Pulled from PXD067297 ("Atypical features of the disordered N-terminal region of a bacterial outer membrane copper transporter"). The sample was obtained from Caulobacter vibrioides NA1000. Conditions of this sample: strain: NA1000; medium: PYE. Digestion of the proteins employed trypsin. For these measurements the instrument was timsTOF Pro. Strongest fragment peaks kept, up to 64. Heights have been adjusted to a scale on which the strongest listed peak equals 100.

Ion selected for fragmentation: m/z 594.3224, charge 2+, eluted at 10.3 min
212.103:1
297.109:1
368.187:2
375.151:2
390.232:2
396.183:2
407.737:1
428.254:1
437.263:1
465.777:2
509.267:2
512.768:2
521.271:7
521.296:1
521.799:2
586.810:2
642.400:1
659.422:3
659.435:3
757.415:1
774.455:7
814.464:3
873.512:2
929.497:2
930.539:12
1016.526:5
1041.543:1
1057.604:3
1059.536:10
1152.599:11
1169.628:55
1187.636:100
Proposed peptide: EQGVDLRKDK
Chance of being right: 99%
Modified residues: none; Formula: C49H86N16O18; Error: -0.3 ppm; Bond coverage: 6 of 9; Neutral mass: 1186.630 Da; Stretches of unproven order: E1-Q2, L6-R7, K8-D9
Assigned peaks: precursor+ 1187.636; y(8)+ 930.539; b(9)++ 521.271; y(6)+ 774.455; y(5)+ 659.422; y(7)+ 873.512; y(3)+ 390.232; y(8)++ 465.777; b(4)-H2O+ 396.183; b(9)+ 1041.543; y(9)-NH3++ 521.296; y(6)-NH3+ 757.415; y(7)-H2O++ 428.254; y(7)++ 437.263; y(5)-NH3+ 642.400
Likely interfering peptide: TASDPVVEKDK [z=2] - b(4)+ 375.151; y(7)+ 814.464; y(8)+ 929.497; y(9)+ 1016.526